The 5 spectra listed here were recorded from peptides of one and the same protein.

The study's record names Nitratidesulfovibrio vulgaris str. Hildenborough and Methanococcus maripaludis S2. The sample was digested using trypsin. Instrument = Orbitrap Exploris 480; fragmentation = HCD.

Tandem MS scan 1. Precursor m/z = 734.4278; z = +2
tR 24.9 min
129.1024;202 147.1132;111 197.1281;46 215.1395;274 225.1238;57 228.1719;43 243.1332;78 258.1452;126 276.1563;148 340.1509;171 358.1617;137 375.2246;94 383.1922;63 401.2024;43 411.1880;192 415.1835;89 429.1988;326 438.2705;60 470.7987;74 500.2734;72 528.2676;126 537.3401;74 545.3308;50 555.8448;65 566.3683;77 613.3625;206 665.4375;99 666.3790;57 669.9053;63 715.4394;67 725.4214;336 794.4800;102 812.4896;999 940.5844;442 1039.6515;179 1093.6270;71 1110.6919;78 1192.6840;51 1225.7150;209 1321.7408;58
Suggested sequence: EIDAVKPGLGLVEK, probability 99%
Annotation:
129.1024;202 [y1-H2O+] 147.1132;111 [y1+] 197.1281;46 [?] 215.1395;274 [a2+] 225.1238;57 [b2-H2O+] 228.1719;43 [internal VK] 243.1332;78 [b2+] 258.1452;126 [y2-H2O+] 276.1563;148 [y2+] 340.1509;171 [b3-H2O+] 358.1617;137 [b3+] 375.2246;94 [y3+] 383.1922;63 [?] 401.2024;43 [a4+] 411.1880;192 [b4-H2O+] 415.1835;89 [?] 429.1988;326 [b4+] 438.2705;60 [internal PGLGL] 470.7987;74 [y9++] 500.2734;72 [a5+] 528.2676;126 [b5+] 537.3401;74 [internal PGLGLV] 545.3308;50 [y5+] 555.8448;65 [y11++] 566.3683;77 [?] 613.3625;206 [y12++] 665.4375;99 [?] 666.3790;57 [?] 669.9053;63 [y13++] 715.4394;67 [y7+] 725.4214;336 [parent-H2O++] 794.4800;102 [y8-H2O+] 812.4896;999 [y8+] 940.5844;442 [y9+] 1039.6515;179 [y10+] 1093.6270;71 [b11+] 1110.6919;78 [y11+] 1192.6840;51 [?] 1225.7150;209 [y12+] 1321.7408;58 [b13+]

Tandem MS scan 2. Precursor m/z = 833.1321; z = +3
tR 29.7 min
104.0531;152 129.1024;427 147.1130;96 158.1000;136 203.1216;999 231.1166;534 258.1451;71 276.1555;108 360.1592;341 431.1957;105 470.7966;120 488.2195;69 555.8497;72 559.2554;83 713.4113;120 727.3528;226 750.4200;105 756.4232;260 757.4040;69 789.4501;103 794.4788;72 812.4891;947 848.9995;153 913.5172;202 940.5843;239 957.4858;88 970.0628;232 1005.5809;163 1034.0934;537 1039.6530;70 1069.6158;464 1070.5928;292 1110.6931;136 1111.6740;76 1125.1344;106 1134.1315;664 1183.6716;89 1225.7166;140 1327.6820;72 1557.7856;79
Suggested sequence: MVEAGALETKEIDAVKPGLGLVEK, probability 99%
Annotation:
104.0531;152 [imm. M] 129.1024;427 [y1-H2O+] 147.1130;96 [y1+] 158.1000;136 [?] 203.1216;999 [a2+] 231.1166;534 [b2+] 258.1451;71 [y2-H2O+] 276.1555;108 [y2+] 360.1592;341 [b3+] 431.1957;105 [b4+] 470.7966;120 [y9++] 488.2195;69 [b5+] 555.8497;72 [y11++] 559.2554;83 [b6+] 713.4113;120 [y21+++] 727.3528;226 [?] 750.4200;105 [?] 756.4232;260 [y22+++] 757.4040;69 [?] 789.4501;103 [y23+++] 794.4788;72 [y8-H2O+] 812.4891;947 [y8+] 848.9995;153 [y16++] 913.5172;202 [y17++] 940.5843;239 [y9+] 957.4858;88 [?] 970.0628;232 [y18++] 1005.5809;163 [y19++] 1034.0934;537 [y20++] 1039.6530;70 [y10+] 1069.6158;464 [y21++] 1070.5928;292 [?] 1110.6931;136 [y11+] 1111.6740;76 [?] 1125.1344;106 [y22-H2O++] 1134.1315;664 [y22++] 1183.6716;89 [y23++] 1225.7166;140 [y12+] 1327.6820;72 [?] 1557.7856;79 [b15+]

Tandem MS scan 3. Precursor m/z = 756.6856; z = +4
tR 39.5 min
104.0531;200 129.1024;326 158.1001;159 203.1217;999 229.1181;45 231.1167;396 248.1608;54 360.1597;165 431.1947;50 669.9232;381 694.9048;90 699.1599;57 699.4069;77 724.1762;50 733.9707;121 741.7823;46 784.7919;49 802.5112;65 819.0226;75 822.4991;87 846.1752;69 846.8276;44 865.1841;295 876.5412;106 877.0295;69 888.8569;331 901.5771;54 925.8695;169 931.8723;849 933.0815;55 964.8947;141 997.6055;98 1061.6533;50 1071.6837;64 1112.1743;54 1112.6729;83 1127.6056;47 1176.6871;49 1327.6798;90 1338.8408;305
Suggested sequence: MVEAGALETKEIDAVKPGLGLVEKLALTK, probability 99%
Annotation:
104.0531;200 [imm. M] 129.1024;326 [y1-H2O+] 158.1001;159 [?] 203.1217;999 [a2+] 229.1181;45 [internal VE] 231.1167;396 [b2+] 248.1608;54 [y2+] 360.1597;165 [b3+] 431.1947;50 [b4+] 669.9232;381 [y13++] 694.9048;90 [?] 699.1599;57 [y27++++] 699.4069;77 [y27++++ M+1] 724.1762;50 [?] 733.9707;121 [y14++] 741.7823;46 [y21+++] 784.7919;49 [y22+++] 802.5112;65 [y7+] 819.0226;75 [y16++] 822.4991;87 [y23+++] 846.1752;69 [y24+++] 846.8276;44 [?] 865.1841;295 [y25+++] 876.5412;106 [y17++] 877.0295;69 [?] 888.8569;331 [y26+++] 901.5771;54 [y8+] 925.8695;169 [?] 931.8723;849 [y27+++] 933.0815;55 [y18++] 964.8947;141 [y28+++] 997.6055;98 [y19++] 1061.6533;50 [y20++] 1071.6837;64 [y10+] 1112.1743;54 [y21++] 1112.6729;83 [y21++ M+1] 1127.6056;47 [?] 1176.6871;49 [y22++] 1327.6798;90 [?] 1338.8408;305 [y13+]

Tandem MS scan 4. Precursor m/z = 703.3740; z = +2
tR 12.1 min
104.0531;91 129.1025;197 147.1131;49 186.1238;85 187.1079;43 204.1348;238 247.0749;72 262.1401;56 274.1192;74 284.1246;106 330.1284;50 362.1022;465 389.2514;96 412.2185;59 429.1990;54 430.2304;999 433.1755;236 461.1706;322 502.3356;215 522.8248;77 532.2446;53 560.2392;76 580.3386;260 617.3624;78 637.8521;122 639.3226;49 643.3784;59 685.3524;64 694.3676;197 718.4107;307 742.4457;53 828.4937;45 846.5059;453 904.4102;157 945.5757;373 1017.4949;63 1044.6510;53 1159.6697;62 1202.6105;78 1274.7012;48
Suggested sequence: MDDVVKTDIGKGK, probability 99%
Annotation:
104.0531;91 [imm. M] 129.1025;197 [y1-H2O+] 147.1131;49 [y1+] 186.1238;85 [y2-H2O+] 187.1079;43 [y2-NH3+] 204.1348;238 [y2+] 247.0749;72 [b2+] 262.1401;56 [?] 274.1192;74 [?] 284.1246;106 [?] 330.1284;50 [internal DDV] 362.1022;465 [b3+] 389.2514;96 [y4+] 412.2185;59 [?] 429.1990;54 [internal DDVV] 430.2304;999 [?] 433.1755;236 [a4+] 461.1706;322 [b4+] 502.3356;215 [y5+] 522.8248;77 [y10++] 532.2446;53 [a5+] 560.2392;76 [b5+] 580.3386;260 [y11++] 617.3624;78 [y6+] 637.8521;122 [y12++] 639.3226;49 [?] 643.3784;59 [?] 685.3524;64 [?] 694.3676;197 [parent-H2O++] 718.4107;307 [y7+] 742.4457;53 [?] 828.4937;45 [y8-H2O+] 846.5059;453 [y8+] 904.4102;157 [b8+] 945.5757;373 [y9+] 1017.4949;63 [b9+] 1044.6510;53 [y10+] 1159.6697;62 [y11+] 1202.6105;78 [b11+] 1274.7012;48 [y12+]

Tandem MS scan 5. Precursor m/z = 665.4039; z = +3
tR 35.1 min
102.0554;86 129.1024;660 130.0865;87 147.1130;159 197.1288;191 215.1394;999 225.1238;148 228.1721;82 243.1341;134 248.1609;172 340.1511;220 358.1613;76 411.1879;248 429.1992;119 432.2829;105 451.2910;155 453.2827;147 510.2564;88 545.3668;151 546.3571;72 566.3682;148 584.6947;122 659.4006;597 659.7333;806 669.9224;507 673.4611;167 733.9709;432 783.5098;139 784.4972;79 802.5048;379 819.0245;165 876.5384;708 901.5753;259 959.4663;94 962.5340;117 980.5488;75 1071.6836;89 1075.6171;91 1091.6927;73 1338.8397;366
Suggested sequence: EIDAVKPGLGLVEKLALTK, probability 99%
Annotation:
102.0554;86 [a1+] 129.1024;660 [y1-H2O+] 130.0865;87 [y1-NH3+] 147.1130;159 [y1+] 197.1288;191 [?] 215.1394;999 [a2+] 225.1238;148 [b2-H2O+] 228.1721;82 [internal VK] 243.1341;134 [b2+] 248.1609;172 [y2+] 340.1511;220 [b3-H2O+] 358.1613;76 [b3+] 411.1879;248 [b4-H2O+] 429.1992;119 [b4+] 432.2829;105 [y4+] 451.2910;155 [y8++] 453.2827;147 [?] 510.2564;88 [b5-H2O+] 545.3668;151 [y5+] 546.3571;72 [?] 566.3682;148 [?] 584.6947;122 [y17+++] 659.4006;597 [parent-H2O+++] 659.7333;806 [parent-NH3+++] 669.9224;507 [y13++] 673.4611;167 [y6+] 733.9709;432 [y14++] 783.5098;139 [y15++] 784.4972;79 [y7-H2O+] 802.5048;379 [y7+] 819.0245;165 [y16++] 876.5384;708 [y17++] 901.5753;259 [y8+] 959.4663;94 [?] 962.5340;117 [b10-H2O+] 980.5488;75 [b10+] 1071.6836;89 [y10+] 1075.6171;91 [b11-H2O+] 1091.6927;73 [?] 1338.8397;366 [y13+]

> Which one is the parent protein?
Coenzyme F420 hydrogenase subunit beta (fruB, Q6LXG6, Methanococcus maripaludis).

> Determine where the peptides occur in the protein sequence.
MDDVVKTDIGKGK (155-167), MVEAGALETKEIDAVKPGLGLVEK (234-257), MVEAGALETKEIDAVKPGLGLVEKLALTK (234-262), EIDAVKPGLGLVEK (244-257), EIDAVKPGLGLVEKLALTK (244-262).

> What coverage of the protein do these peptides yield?
42 out of 282 residues (15%).